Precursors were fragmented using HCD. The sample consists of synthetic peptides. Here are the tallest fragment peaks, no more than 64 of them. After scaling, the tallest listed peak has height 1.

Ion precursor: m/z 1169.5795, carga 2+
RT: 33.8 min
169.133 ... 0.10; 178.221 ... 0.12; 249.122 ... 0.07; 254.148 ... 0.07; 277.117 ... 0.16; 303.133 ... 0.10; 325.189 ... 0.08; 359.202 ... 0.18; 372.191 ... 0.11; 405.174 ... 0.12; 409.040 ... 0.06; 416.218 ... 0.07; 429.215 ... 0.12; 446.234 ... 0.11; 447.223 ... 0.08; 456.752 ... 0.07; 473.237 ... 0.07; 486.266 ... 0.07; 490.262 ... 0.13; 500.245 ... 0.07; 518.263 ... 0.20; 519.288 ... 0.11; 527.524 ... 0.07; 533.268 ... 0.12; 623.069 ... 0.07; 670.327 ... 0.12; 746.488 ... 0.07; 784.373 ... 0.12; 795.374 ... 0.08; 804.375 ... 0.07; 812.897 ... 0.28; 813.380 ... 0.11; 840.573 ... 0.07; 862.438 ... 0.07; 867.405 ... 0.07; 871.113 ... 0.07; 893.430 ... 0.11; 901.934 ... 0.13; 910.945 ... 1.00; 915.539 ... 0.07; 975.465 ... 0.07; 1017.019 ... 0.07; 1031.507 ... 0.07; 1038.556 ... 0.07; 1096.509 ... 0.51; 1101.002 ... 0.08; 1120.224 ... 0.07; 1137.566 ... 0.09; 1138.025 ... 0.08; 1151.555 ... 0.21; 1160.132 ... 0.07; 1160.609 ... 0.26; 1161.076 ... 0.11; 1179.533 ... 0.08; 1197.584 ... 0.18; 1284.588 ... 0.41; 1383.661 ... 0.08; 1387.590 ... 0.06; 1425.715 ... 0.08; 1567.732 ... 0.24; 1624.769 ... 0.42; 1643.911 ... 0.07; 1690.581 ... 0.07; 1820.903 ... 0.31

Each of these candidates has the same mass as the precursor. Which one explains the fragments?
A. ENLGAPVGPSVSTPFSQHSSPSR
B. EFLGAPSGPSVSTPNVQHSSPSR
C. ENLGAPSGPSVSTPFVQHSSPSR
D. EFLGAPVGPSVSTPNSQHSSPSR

Option D.

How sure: very strong, 99%
Fragment annotation: 249.122 a2, 254.148 internal PVG, 277.117 b2, 325.189 internal GAPV, 359.202 y3, 372.191 b3-H2O, 429.215 b4-H2O, 446.234 y4, 447.223 b4, 490.262 a5, 500.245 b5-H2O, 518.263 b5, 533.268 y5, 670.327 y6, 784.373 y15(2+), 804.375 y16-NH3(2+), 812.897 y16(2+), 862.438 y17(2+), 867.405 y8-H2O, 901.934 y18-H2O(2+), 910.945 y18(2+), 1031.507 y21(2+), 1096.509 y10, 1161.076 prec-NH3(2+), 1179.533 y11-H2O, 1284.588 y12, 1383.661 y13, 1567.732 y15, 1624.769 y16, 1820.903 y18